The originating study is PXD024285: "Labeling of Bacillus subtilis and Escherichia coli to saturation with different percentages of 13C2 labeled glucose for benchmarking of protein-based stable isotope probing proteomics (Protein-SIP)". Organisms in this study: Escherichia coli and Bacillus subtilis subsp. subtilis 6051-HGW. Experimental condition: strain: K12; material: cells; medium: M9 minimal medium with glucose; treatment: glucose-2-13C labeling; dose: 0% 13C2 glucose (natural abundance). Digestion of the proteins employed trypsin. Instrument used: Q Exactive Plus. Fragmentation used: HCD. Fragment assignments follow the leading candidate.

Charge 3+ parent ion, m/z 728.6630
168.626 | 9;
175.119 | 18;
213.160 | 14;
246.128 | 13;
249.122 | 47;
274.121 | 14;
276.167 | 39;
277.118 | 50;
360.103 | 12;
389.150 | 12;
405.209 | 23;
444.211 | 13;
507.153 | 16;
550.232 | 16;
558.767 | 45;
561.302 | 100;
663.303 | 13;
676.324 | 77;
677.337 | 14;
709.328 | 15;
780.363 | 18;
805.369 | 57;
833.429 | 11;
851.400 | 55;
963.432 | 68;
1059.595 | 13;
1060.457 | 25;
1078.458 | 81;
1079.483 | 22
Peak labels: {"y1": 175.12, "y2": 276.17, "y3": 405.21, "y5": 561.30, "y6": 676.32, "y7": 805.37, "y9": 963.43, "y10": 1078.46, "b2": 277.12, "b4": 550.23, "y10-H2O": 1060.46, "a2": 249.12, "int. IC(cam)-CO": 246.13, "int. IC(cam)": 274.12, "int. C(cam)ID": 389.15}
Putative IDs:
- EFIC(cam)IDTGGIDGTEDGVETR (prob. 99%)
PTMs: carbamidomethylation on C4 | Elemental formula: C90H142N24O37S | Monoisotopic mass: 2182.9688 Da | Error: -0.8 ppm | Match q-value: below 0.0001 | Protein match: GTPase Der (der, P0A6P6) | Taxon: Escherichia coli | Neutral mass: 2182.967 Da